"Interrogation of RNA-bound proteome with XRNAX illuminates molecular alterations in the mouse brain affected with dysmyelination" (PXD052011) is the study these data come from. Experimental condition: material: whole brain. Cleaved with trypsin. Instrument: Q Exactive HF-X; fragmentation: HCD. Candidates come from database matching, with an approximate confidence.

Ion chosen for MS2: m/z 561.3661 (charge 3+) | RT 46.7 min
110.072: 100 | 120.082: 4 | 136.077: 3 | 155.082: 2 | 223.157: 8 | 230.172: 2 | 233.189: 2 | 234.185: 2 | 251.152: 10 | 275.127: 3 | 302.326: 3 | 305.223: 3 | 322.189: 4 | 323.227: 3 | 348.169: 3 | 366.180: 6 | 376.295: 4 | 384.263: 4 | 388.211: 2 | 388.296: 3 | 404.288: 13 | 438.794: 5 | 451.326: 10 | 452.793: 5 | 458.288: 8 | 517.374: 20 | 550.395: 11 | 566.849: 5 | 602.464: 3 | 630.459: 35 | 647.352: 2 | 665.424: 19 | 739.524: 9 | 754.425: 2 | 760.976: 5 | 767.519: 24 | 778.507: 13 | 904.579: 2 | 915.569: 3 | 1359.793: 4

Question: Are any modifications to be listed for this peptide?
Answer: Yes, specifically a TMTpro tag on the N-terminus and a TMTpro tag on K9.

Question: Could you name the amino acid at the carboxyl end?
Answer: Lysine, written K.

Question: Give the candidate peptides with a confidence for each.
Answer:
1. [+304.2071]-VLLHHLDVK[+304.2071] (prob. 99%)

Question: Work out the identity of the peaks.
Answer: 110.072: H immonium, 630.459: b3, 767.519: b4, 517.374: b2, 665.424: y3, 404.288: b1, 778.507: y4, 550.395: y2, 451.326: y1, 251.152: LH internal, 739.524: a4, 223.157: LH-CO internal, 458.288: y5^2, 366.180: HLD internal, 566.849: b7^2, 452.793: b5^2, 384.263: b4^2, 376.295: a1, 602.464: a3, 275.127: HH internal, 915.569: y5, 388.211: LHH internal, 904.579: b5

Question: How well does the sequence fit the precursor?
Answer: Referenced to the computed m/z of 561.3585, the error is +13.6 ppm.

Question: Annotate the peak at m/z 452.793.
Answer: mz=452.793; ion=b5^2; description=the first 5 residues (VLLHH), charge 2+